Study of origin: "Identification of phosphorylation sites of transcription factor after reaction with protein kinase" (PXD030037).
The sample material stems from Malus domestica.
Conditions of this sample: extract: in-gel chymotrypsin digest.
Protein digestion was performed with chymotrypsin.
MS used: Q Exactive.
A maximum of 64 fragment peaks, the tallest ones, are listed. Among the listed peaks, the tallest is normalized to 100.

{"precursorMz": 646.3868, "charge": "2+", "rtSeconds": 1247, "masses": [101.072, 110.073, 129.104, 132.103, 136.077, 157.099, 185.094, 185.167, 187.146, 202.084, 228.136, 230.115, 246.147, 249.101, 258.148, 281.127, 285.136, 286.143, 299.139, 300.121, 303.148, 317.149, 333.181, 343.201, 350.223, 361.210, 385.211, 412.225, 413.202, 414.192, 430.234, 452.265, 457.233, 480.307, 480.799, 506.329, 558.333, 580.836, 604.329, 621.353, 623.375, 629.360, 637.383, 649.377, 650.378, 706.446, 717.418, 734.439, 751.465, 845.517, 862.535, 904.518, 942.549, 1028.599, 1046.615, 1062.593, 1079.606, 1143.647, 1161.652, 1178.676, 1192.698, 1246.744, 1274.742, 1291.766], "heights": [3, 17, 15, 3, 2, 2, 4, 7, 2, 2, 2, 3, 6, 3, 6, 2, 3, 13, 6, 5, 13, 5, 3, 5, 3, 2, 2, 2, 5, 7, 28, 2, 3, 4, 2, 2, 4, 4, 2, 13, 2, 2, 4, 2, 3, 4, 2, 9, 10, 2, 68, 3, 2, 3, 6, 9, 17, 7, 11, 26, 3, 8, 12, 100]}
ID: VLHRDLKPSNL
Reliability: 50%
Could also be: IVHRDLKPSNI [45%]
More than one sequence is compatible with the scan.
Precursor neutral mass: 1290.759 Da
Fragment ions for the first candidate: 110.073 -> immonium H, 132.103 -> y1, 157.099 -> int. PS-CO, 185.094 -> int. PS, 185.167 -> a2, 202.084 -> int. SN, 228.136 -> y2-H2O, 246.147 -> y2, 281.127 -> int. PSN-H2O, 299.139 -> int. PSN, 333.181 -> y3, 350.223 -> b3, 385.211 -> y7-NH3++, 412.225 -> y4-H2O, 430.234 -> y4, 506.329 -> b4, 558.333 -> y5, 580.836 -> b10++, 604.329 -> b5-NH3, 621.353 -> b5, 637.383 -> precursor-H2O++, 706.446 -> a6, 717.418 -> b6-NH3, 734.439 -> b6, 862.535 -> b7, 942.549 -> y8, 1046.615 -> b9, 1079.606 -> y9, 1143.647 -> b10-NH3, 1192.698 -> y10, 1291.766 -> precursor